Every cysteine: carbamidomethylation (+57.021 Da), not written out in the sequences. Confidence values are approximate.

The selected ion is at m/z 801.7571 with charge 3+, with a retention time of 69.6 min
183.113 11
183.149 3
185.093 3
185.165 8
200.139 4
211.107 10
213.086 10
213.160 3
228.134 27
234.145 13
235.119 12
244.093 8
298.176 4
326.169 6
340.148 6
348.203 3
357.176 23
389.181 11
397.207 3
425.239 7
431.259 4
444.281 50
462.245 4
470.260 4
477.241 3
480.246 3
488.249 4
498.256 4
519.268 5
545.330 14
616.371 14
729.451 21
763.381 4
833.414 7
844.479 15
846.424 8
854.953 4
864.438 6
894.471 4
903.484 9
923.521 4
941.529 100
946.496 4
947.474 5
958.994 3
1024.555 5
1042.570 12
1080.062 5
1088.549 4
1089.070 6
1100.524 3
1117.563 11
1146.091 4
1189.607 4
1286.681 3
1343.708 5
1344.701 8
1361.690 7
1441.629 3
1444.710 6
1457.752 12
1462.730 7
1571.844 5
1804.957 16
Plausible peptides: {"LNELEPHINGPFTPDLATPISK": 0.99}
Modified residues: none | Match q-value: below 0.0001 | Organism: Sordaria macrospora | Specificity: one end was not made by the enzyme | Residues the ladder does not order: L1-N2, P6-H7, P11-F12, P19-I20, S21-K22
Explained peaks:
- 185.093: int. PD-CO
- 200.139: a2
- 211.107: b2-NH3
- 213.086: int. PD
- 228.134: b2
- 234.145: y2
- 235.119: int. PH
- 244.093: int. NE
- 298.176: int. PIS
- 326.169: int. PDL
- 340.148: b3-NH3
- 348.203: int. PHI
- 357.176: b3
- 397.207: int. PDLA
- 444.281: y4
- 462.245: int. PHIN
- 470.260: b4
- 498.256: int. PDLAT
- 519.268: int. PHING
- 545.330: y5
- 616.371: y6
- 729.451: y7
- 833.414: b7
- 844.479: y8
- 894.471: y17-NH3^2
- 923.521: y9-H2O
- 941.529: y9
- 946.496: b8
- 958.994: y18-NH3^2
- 1042.570: y10
- 1080.062: y20-NH3^2
- 1117.563: b10
- 1343.708: y13
- 1361.690: b12
- 1444.710: b13-H2O
- 1457.752: y14
- 1462.730: b13
- 1804.957: y17

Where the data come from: Sampled organism(s): Sordaria macrospora. Recorded for this sample: strain: R19027 (wild type); genotype: wild type; genome: PRJNA391581; material: mycelium; time: 7 days; medium: BMM liquid medium; method: trypsin digestion, pH 8. Enzymatic digestion was performed using trypsin.